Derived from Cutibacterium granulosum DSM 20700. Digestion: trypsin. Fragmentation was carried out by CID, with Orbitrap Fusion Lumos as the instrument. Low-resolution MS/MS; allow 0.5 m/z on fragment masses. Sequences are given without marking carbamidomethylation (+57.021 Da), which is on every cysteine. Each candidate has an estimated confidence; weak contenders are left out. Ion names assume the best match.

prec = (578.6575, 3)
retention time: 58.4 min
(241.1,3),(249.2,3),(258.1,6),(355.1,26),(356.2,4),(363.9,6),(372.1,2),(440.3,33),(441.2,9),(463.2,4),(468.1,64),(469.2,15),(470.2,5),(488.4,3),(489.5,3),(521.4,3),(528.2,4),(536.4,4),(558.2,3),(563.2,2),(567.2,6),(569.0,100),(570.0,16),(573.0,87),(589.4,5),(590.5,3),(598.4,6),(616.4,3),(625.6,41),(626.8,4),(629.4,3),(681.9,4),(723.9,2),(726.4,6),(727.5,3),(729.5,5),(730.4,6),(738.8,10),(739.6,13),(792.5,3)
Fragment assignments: [(488.4, "y(4)"), (589.4, "y(5) +T"), (726.4, "y(6) +H"), (569.0, "y(10)^2+"), (625.6, "y(11)^2+ +L"), (681.9, "y(12)^2+ +L"), (738.8, "y(13)^2+ +N"), (258.1, "b(2) +QE"), (372.1, "b(3) +N"), (598.4, "b(5) +LL"), (723.9, "b(13)^2+"), (241.1, "b(2)-NH3"), (355.1, "b(3)-NH3"), (468.1, "b(4)-NH3"), (573.0, "parent-H2O^3+"), (356.2, "b(3)-NH3 isotope"), (469.2, "b(4)-NH3 isotope"), (727.5, "y(6) isotope")]
Peptide matches:
- QENLLPDVVHTSLLR | secure
Calculated monoisotopic mass: 1732.9472 Da
Share of listed intensity explained: 73%
Residues the ladder does not order: Q1-E2, P6-V9, S12-L13, L14-R15